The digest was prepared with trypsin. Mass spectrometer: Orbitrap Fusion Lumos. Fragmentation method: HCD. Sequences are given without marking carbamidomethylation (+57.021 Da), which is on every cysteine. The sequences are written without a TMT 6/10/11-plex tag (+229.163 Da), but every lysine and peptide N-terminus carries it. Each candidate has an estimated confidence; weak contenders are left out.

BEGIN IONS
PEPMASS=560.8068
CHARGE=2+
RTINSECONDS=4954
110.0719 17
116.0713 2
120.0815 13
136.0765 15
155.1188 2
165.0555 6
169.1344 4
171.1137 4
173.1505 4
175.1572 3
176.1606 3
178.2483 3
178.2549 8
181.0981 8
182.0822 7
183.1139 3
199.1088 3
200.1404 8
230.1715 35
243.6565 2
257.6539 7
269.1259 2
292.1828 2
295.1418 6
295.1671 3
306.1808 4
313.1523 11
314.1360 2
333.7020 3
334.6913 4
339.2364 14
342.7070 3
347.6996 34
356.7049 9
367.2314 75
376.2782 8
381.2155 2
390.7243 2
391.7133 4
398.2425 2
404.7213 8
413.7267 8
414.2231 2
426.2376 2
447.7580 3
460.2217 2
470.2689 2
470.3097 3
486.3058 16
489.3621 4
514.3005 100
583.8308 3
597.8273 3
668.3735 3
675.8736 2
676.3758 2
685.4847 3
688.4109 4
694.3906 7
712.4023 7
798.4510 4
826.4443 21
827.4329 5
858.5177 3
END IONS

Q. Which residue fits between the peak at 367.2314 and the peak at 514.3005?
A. Gap of 147.0691 observed, consistent with residue mass 147.0684 for phenylalanine (F).

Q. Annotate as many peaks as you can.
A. 182.0822 [y1 +Y], 295.1671 [y2 +L], 367.2314 [b1 +H], 514.3005 [b2 +F], 712.4023 [b4 +PT], 356.7049 [b4++], 826.4443 [b5 +N], 413.7267 [b5++], 470.2689 [b6++ +L], 694.3906 [b4-H2O], 347.6996 [b4-H2O++], 404.7213 [b5-H2O++], 339.2364 [a1], 486.3058 [a2], 798.4510 [a5], 171.1137 [int. PT-CO], 181.0981 [int. PT-H2O], 199.1088 [int. PT], 295.1418 [int. PTN-H2O], 313.1523 [int. PTN], 426.2376 [int. PTNL], 460.2217 [int. FPTN], 110.0719 [immonium H], 120.0815 [immonium F], 136.0765 [immonium Y], 230.1715 [tag ion]

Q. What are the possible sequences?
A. HFPTNLY
Match probability: 0.90

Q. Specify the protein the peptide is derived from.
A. LemA family protein (Dhaf_0874, B8FX51), residues 151 to 157.

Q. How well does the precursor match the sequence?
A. m/z (calc) = 560.8031; error = +6.7 ppm.

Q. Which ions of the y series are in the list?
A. y1 and y2.

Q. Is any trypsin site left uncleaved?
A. No missed cleavages.